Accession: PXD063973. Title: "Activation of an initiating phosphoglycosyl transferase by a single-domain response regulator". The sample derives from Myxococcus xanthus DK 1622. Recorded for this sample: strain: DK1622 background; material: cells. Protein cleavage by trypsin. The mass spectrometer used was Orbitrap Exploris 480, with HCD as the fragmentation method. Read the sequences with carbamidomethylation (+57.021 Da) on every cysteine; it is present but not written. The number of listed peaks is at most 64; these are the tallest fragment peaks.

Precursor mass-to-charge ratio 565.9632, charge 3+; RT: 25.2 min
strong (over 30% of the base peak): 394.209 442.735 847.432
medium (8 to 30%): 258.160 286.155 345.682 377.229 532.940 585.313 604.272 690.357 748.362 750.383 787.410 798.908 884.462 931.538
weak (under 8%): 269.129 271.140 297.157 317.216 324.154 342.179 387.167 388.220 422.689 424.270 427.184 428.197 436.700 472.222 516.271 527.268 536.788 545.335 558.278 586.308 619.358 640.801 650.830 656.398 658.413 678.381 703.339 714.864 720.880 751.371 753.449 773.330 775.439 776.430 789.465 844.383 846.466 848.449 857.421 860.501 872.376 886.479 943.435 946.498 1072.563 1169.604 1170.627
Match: VPAQMPPEAPPELVAK + a sodium ion in place of a proton (+21.982 Da) (site open)
How sure: 40%
Close rivals: anything else (confidence 60%)
Measured neutral mass: 1694.868 Da
Peak labels: 317.216 = y3; 388.220 = y7++; 527.268 = b5; 532.940 = y15+++; 536.788 = y10++; 585.313 = y11++; 650.830 = y12++; 678.381 = y6; 714.864 = y13++; 750.383 = y14++; 775.439 = y7; 798.908 = y15++; 846.466 = y8; 1072.563 = y10; 1169.604 = y11